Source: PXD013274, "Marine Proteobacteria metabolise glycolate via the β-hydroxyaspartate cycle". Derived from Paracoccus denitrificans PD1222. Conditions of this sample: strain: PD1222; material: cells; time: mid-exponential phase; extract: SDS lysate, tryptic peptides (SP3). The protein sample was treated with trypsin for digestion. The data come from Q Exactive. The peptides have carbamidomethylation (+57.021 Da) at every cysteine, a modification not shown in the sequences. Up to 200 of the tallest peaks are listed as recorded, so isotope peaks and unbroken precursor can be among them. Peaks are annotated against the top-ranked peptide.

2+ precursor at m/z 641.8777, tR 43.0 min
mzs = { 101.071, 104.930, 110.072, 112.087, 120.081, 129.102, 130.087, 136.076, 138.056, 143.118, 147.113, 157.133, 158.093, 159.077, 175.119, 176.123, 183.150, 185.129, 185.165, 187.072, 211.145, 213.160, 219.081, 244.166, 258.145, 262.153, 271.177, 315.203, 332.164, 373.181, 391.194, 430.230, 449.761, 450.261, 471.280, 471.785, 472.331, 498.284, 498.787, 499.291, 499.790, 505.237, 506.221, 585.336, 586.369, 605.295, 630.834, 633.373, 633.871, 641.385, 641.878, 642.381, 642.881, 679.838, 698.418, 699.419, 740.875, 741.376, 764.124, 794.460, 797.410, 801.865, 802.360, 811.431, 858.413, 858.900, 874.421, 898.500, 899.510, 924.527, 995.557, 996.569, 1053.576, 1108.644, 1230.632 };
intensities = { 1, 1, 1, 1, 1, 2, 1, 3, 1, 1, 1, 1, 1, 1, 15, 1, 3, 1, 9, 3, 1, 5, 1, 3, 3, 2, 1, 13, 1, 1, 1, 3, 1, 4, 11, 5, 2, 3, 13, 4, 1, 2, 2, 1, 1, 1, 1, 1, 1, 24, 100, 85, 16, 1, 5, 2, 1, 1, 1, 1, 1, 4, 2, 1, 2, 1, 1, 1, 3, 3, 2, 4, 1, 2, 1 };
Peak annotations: 175.119: y1 +R, 472.331: y4 +LAL, 698.418: y6 +PE, 471.280: y8++ +SR, 213.160: b2 +VL, 585.336: b5 +ESR, 811.431: b7 +PE, 924.527: b8 +L, 995.557: b9 +A, 498.284: b9++, 1108.644: b10 +L, 158.093: y1-NH3, 271.177: y2-NH3, 1053.576: y9-NH3, 185.165: a2, 633.373: prec-NH3++, 641.878: prec++, 157.133: int LA-CO, 185.129: int LA, 373.181: int ESR, 112.087: imm. R-NH3, 176.123: y1 M+1, 471.785: y8++ M+1, 633.871: prec-NH3++ M+1, 642.381: prec++ M+1, 642.881: prec++ M+2, 699.419: y6 M+1
Best candidate: VLESRPELALR
Estimated probability: 99%
Molecular formula: C56H99N17O17
Calculated monoisotopic mass: 1281.7405 Da
Intensity explained: 69%
Protein: tRNA threonylcarbamoyladenosine biosynthesis protein TsaE (Pden_2797, A1B5T7)
Position in protein: 247-257
Measured neutral mass: 1281.741 Da